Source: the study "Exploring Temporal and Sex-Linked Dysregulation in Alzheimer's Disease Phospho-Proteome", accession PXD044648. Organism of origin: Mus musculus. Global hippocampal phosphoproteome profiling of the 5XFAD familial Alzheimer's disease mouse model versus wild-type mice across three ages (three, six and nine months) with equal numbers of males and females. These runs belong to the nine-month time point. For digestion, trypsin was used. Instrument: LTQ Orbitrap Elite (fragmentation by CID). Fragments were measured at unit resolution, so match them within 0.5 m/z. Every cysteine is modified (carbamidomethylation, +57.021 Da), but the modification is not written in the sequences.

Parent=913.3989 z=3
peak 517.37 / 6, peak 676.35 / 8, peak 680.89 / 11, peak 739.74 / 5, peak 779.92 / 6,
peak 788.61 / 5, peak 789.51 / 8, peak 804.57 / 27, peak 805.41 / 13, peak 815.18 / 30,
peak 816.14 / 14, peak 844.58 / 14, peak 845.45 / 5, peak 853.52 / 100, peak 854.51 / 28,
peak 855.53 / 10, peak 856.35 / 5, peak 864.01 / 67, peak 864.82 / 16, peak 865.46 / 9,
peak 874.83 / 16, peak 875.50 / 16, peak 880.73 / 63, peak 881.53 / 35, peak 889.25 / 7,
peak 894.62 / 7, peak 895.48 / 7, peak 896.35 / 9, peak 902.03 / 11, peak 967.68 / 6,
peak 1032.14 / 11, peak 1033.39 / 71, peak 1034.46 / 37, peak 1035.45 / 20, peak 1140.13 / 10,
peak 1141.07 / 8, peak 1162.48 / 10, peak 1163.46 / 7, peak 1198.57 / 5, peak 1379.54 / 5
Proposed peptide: SAALVEVHKS(ph)EESEEPMETDQNAK, 50% or SAALVEVHKSEES(ph)EEPMETDQNAK, 25% or S(ph)AALVEVHKSEESEEPMETDQNAK, 10%
Positional isomers that this scan does not fully resolve.
From protein: Heat shock 70 kDa protein 4 (Hspa4, Q61316)
Position in protein: 494-517
Protein's organism: Mus musculus
Precursor neutral mass: 2737.175 Da
Explained peaks (first sequence): y9 = 1033.39, precursor-H3PO4³⁺ = 880.73, y9+i = 1034.46, b15-H3PO4²⁺ = 804.57, b15-H2O²⁺ = 844.58, b16²⁺ = 902.03, b12²⁺ or y12-H2O²⁺ = 680.89, b18²⁺ = 1032.14, b20²⁺ or y19-H2O²⁺ = 1140.13, y10 = 1162.48, y6 = 676.35, y10+i = 1163.46, y9²⁺ = 517.37, b14-H2O²⁺ = 779.92, b17²⁺ = 967.68, y20²⁺ = 1198.57, b14-H3PO4²⁺ = 739.74